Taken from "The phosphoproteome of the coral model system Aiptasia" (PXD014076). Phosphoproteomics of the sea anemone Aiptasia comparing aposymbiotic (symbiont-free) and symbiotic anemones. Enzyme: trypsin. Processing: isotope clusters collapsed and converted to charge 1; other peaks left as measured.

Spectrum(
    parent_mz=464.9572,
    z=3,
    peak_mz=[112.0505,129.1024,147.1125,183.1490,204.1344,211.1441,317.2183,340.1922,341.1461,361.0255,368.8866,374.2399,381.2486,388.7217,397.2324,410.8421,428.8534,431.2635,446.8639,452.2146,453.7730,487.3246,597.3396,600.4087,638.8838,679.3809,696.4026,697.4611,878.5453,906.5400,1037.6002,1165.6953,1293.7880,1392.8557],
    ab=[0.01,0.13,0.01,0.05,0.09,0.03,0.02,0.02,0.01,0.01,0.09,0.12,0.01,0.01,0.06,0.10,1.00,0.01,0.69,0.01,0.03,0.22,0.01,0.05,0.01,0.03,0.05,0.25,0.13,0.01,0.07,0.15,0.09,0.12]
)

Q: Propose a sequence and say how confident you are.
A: VKKPENPLIGIGK (confidence 0.99)

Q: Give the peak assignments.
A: 697.4611 [y7] | 487.3246 [y5] | 1165.6953 [y11] | 878.5453 [a8] | 129.1024 [y1-H2O] | 1392.8557 [prec] | 374.2399 [y4] | 204.1344 [y2] | 1293.7880 [y12] | 1037.6002 [y10] | 397.2324 [b7²⁺] | 696.4026 [b6] | 600.4087 [y6] | 211.1441 [b2-NH3] | 679.3809 [b6-NH3] | 453.7730 [b8²⁺] | 317.2183 [y3] | 340.1922 [b6-NH3²⁺] | 638.8838 [y12-NH3²⁺] | 341.1461 [PEN internal] | 906.5400 [b8] | 147.1125 [y1] | 388.7217 [b7-NH3²⁺] | 381.2486 [PLIG internal]